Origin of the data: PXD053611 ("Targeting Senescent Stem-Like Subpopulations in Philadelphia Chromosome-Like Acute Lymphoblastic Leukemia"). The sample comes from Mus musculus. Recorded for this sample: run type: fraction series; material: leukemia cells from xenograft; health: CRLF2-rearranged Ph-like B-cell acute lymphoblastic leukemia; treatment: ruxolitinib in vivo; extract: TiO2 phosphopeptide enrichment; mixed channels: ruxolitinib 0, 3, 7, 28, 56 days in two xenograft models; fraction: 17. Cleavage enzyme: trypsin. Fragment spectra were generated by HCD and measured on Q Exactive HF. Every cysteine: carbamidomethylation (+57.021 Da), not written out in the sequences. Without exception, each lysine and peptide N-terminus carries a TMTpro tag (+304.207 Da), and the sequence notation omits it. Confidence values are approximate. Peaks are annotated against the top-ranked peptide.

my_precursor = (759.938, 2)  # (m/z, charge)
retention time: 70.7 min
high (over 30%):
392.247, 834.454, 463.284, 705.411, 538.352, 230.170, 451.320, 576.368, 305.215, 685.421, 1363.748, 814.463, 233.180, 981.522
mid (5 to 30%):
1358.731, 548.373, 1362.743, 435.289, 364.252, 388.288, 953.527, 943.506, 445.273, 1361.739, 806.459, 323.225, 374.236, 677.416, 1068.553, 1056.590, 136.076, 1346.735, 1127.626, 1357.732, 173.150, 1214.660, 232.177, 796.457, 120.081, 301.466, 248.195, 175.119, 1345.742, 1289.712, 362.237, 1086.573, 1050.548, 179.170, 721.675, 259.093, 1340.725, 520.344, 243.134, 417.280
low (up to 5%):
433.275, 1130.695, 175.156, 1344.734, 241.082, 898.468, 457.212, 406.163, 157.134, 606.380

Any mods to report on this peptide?
No modification to report.

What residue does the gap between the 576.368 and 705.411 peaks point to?
The interval measures 129.043 and matches glutamate (E), residue mass 129.043.

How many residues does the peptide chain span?
8 amino acid residues.

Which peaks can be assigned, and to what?
451.32 [y1+ +K]; 538.35 [y2+ +S]; 685.42 [y3+ +F]; 814.46 [y4+ +E]; 943.51 [y5+ +E]; 1056.59 [y6+ +L]; 1127.63 [y7+ +A]; 392.25 [b1+ +S]; 463.28 [b2+ +A]; 576.37 [b3+ +L]; 705.41 [b4+ +E]; 834.45 [b5+ +E]; 981.52 [b6+ +F]; 1068.55 [b7+ +S]; 520.34 [y2-H2O+]; 796.46 [y4-H2O+]; 445.27 [b2-H2O+]; 1050.55 [b7-H2O+]; 364.25 [a1+]; 435.29 [a2+]; 548.37 [a3+]; 677.42 [a4+]; 806.46 [a5+]; 953.53 [a6+]; 241.08 [EE-H2O internal]; 243.13 [LE internal]; 259.09 [EE internal]; 406.16 [EEF internal]; 120.08 [immonium F]; 305.22 [whole tag]

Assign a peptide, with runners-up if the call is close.
SALEEFSK
Probability: 99%

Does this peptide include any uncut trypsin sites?
Zero missed sites.